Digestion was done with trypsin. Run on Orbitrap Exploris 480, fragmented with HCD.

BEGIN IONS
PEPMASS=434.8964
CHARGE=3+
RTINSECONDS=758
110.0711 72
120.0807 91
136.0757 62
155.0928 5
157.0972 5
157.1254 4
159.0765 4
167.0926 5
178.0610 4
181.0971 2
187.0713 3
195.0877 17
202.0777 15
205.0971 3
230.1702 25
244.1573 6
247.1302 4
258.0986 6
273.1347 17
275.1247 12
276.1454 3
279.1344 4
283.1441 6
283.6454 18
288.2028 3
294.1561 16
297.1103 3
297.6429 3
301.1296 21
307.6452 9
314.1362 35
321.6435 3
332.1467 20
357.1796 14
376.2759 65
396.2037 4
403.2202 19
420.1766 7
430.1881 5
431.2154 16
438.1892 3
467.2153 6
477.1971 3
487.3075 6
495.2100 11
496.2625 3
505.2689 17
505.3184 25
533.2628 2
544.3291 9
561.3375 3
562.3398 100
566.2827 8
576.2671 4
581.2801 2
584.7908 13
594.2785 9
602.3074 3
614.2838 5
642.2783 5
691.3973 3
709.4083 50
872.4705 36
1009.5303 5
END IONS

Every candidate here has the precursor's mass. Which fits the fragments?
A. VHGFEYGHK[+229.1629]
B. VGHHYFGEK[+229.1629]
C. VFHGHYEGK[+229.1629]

VGHHYFGEK[+229.1629] (B).

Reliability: secure
Matched peaks:
y3	562.34
imm. F	120.08
imm. H	110.07
y1	376.28
imm. Y	136.08
y4	709.41
y5	872.47
y2	505.32
whole tag	230.17
int HY	301.13
int GHH	332.15
a4	403.22
y6^2+	505.27
int HY-28	273.13
int GH	195.09
b4	431.22
b3	294.16
int HH	275.12
int GHHY	495.21
b5	594.28
y3-18	544.33
a5	566.28
y2-18	487.31
y2-18^2+	244.16
y6	1009.53
b2	157.10
int GH-28	167.09
int HH-28	247.13
b5-18	576.27
int GE-28	159.08
b5^2+	297.64
y8^2+	602.31
int HHY	438.19
b3-18	276.15
int GE	187.07
int FG	205.10
y4-18	691.40
y6-18^2+	496.26